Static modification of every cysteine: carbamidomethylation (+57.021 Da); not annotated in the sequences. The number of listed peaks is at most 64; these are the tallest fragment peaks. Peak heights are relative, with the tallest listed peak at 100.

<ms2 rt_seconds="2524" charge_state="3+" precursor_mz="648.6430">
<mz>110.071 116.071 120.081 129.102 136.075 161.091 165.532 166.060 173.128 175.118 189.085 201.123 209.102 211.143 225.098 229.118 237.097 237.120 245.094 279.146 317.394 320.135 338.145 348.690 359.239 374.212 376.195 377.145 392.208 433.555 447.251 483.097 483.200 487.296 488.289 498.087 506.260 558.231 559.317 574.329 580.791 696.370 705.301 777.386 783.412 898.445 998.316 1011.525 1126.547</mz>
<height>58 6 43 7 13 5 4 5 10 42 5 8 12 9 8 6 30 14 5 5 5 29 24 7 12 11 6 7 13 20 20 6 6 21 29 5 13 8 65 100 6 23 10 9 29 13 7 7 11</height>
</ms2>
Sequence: [+42.0106]-GHTYGFIDLDSHAEALR
Match confidence: 99%
Precursor error: -5.2 ppm
What each peak is: 175.118 [y1]; 359.239 [y3]; 488.289 [y4]; 559.317 [y5]; 696.370 [y6]; 348.690 [y6^2]; 783.412 [y7]; 392.208 [y7^2]; 898.445 [y8]; 1011.525 [y9]; 506.260 [y9^2]; 1126.547 [y10]; 237.097 [b2]; 338.145 [b3]; 558.231 [b5]; 705.301 [b6]; 320.135 [b3-18]; 483.200 [b4-18]; 209.102 [a2]; 201.123 [int(ID-28)]; 225.098 [int(SH)]; 229.118 [int(ID)]; 110.071 [imm. H]; 120.081 [imm. F]; 136.075 [imm. Y]

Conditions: The sample material stems from Homo sapiens. For these spectra the fragmentation method was HCD.